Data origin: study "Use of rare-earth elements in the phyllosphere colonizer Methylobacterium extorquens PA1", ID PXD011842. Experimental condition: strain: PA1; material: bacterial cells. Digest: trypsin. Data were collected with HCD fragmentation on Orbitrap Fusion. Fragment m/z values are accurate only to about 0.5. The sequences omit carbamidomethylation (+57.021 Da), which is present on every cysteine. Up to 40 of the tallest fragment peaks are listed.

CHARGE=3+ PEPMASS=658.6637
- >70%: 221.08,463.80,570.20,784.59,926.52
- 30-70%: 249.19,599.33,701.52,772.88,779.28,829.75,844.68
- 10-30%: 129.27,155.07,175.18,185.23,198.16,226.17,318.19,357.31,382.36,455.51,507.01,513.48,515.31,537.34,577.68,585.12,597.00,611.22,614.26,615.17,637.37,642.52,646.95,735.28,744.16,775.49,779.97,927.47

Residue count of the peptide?
The peptide has 20 residues.

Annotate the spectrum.
y1 +R (175.18) | y4 +PIQ (513.48) | y5 +G (570.20) | y6 +M (701.52) | y8 +GA (829.75) | y9 +P (926.52) | y9²⁺ (463.80) | y16²⁺ (784.59) | b2 +TF (249.19) | b14²⁺ (637.37) | b17²⁺ +MGP (779.97) | b3-H2O (318.19) | a2 (221.08) | y9 isotope (927.47)

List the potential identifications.
  TFSAPPSTATSPGAMGPIQR - very strong, 99%

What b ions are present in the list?
b2, b14 and b17.

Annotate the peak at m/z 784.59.
The peak at m/z 784.59 belongs to y16²⁺, i.e. the last 16 residues (PPSTATSPGAMGPIQR), charge 2+.

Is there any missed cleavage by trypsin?
None were missed.